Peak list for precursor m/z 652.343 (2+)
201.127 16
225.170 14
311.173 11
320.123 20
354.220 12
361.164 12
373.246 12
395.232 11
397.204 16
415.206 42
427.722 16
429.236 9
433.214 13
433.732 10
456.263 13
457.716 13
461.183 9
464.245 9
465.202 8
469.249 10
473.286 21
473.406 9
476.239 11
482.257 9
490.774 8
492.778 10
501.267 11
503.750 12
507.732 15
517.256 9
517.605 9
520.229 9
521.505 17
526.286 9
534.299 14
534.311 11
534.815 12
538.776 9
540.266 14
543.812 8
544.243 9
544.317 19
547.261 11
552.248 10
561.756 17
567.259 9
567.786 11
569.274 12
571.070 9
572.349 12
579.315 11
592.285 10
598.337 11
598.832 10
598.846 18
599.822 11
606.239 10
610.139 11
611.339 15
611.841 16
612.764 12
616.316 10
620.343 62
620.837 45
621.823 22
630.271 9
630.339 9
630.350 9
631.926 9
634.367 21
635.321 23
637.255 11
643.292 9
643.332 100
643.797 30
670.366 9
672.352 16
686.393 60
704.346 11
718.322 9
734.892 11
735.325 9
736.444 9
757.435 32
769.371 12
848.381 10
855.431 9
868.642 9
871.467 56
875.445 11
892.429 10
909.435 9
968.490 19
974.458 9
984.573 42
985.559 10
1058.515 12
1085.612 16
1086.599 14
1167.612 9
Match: M[+15.9949]ATLNANVQVAR
How sure: 99%
Formula: C53H94N18O18S | Calculated mass: 1302.6714 Da | Bond coverage: 8 of 11 | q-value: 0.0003 | Protein: Elastase, neutrophil expressed (ELANE, G3MWP1) | Species: Bos taurus
Fragment annotation: 473.286 [y4]; 572.349 [y5]; 686.393 [y6]; 757.435 [y7]; 871.467 [y8]; 984.573 [y9]; 492.778 [y9++]; 1085.612 [y10]; 320.123 [b3]; 433.214 [b4]; 547.261 [b5]; 1058.515 [b10]; 456.263 [y4-NH3]; 427.722 [y8-NH3++]; 534.299 [y10-H2O++]; 415.206 [b4-H2O]; 620.343 [precursor-CH4SO++]; 643.332 [precursor-H2O++]

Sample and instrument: The sample under study is from Bos taurus. Recorded for this sample: material: feces; setting: rewilded free-ranging herd, forest and coastal foraging; extract: microbial cell protein, in-gel tryptic digest. Digestion of the proteins employed trypsin. Instrument | timsTOF Pro.